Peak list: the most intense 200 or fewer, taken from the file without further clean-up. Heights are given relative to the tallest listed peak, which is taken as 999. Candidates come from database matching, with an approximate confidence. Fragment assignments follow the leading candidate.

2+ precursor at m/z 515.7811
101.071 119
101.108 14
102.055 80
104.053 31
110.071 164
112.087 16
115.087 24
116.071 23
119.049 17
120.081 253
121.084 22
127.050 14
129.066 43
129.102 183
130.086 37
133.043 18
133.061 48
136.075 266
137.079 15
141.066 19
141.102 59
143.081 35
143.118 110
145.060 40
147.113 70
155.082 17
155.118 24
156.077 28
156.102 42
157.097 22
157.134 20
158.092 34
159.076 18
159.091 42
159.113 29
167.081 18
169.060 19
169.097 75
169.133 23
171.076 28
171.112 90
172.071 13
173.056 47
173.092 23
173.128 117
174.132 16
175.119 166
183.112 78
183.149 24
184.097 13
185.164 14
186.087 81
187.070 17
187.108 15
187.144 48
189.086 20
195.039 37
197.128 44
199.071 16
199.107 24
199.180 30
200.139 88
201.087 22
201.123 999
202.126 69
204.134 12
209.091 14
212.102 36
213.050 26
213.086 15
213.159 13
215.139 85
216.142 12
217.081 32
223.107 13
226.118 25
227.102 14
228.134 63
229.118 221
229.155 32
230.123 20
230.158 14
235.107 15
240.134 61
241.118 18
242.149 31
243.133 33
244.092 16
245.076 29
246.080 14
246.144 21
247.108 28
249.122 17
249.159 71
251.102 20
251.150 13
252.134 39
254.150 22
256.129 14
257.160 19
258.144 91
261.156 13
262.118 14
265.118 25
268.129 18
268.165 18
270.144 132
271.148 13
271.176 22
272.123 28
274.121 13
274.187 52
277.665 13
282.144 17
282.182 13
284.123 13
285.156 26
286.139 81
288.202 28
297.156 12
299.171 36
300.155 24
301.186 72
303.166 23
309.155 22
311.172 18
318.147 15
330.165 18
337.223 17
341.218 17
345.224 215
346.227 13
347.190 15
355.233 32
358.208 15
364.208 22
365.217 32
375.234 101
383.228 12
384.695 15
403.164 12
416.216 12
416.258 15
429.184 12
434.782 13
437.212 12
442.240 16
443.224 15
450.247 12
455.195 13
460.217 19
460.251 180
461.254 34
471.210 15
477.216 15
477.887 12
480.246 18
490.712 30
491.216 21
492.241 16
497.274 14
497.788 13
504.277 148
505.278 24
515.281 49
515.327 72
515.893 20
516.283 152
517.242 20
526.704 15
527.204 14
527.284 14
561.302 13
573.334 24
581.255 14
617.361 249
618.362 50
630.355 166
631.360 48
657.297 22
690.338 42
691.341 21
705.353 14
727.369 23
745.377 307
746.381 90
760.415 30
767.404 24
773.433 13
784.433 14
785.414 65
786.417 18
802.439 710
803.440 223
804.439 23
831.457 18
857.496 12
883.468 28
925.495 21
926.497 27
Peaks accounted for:
y1 +R: 175.12
y2 +I: 288.20
y3 +S: 375.23
y4 +E: 504.28
y5 +L: 617.36
y7 +GQ: 802.44
b2 +DI: 229.12
b3 +G: 286.14
b5 +QL: 527.28
y1-NH3: 158.09
y2-NH3: 271.18
y3-NH3: 358.21
y6-H2O 2+: 364.21
y7-H2O: 784.43
y7-NH3: 785.41
b3-H2O: 268.13
a2: 201.12
a3: 258.14
internal IGQ: 299.17
internal LES: 330.17
imm. Q: 101.07
imm. E: 102.06
imm. R-NH3: 112.09
a2 isotope: 202.13
b2 isotope: 230.12
y4 isotope: 505.28
y5 isotope: 618.36
y7-NH3 isotope: 786.42
y7 isotope: 803.44
y7 2nd isotope: 804.44
Ranked matches:
1. DIGQLESIR: firm, 99%
Modified residues: none
Explained intensity: 36%
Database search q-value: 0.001
Protein match: Lipoxygenase homology domain-containing protein 1-like (LOC116308302, A0A6P8J4E4)
Residues: 1359-1367

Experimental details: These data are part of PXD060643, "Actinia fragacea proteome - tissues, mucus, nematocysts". Species: Actinia fragacea. Sample details: extract: SDT buffer protein extract, trypsin digest. Protease: trypsin. Recorded on Q Exactive HF.